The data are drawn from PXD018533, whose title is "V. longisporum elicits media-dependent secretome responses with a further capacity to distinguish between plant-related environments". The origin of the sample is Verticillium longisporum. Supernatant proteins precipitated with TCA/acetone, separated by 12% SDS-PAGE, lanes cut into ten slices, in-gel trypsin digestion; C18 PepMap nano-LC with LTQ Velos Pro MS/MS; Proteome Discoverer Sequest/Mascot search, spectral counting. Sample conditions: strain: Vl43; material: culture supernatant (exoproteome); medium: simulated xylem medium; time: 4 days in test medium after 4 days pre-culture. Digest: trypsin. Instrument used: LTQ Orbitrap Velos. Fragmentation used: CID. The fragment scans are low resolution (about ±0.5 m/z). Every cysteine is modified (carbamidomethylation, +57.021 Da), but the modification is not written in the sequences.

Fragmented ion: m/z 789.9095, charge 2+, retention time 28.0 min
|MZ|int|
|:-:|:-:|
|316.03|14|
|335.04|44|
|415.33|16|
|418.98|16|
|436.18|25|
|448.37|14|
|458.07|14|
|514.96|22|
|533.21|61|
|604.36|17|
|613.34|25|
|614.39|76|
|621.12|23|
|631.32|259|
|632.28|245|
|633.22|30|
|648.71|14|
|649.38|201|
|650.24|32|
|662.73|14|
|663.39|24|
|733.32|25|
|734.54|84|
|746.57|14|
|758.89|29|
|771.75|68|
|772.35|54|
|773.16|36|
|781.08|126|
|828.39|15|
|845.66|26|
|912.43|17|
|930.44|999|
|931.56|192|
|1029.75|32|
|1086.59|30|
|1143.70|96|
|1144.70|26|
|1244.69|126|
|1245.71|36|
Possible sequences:
  NGYTGGVPVATNTVTK, probability 99%
Mods: none
Theoretical neutral mass: 1577.8049 Da
Mass error: -0.3 ppm
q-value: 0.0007
Observed mass: 1577.804 Da
Order taken from the database: N1-Y3, P8-V9, T11-N12, T13-K16
Assignments: 335.04 -> b3, 436.18 -> b4, 448.37 -> y4, 533.21 -> b6-NH3, 631.32 -> b7-H2O, 649.38 -> b7, 650.24 -> b7 M+1, 663.39 -> y6, 734.54 -> y7, 781.08 -> p-H2O^2, 845.66 -> b9, 930.44 -> y9, 931.56 -> y9 M+1, 1029.75 -> y10, 1086.59 -> y11, 1143.70 -> y12, 1144.70 -> y12 M+1, 1244.69 -> y13, 1245.71 -> y13 M+1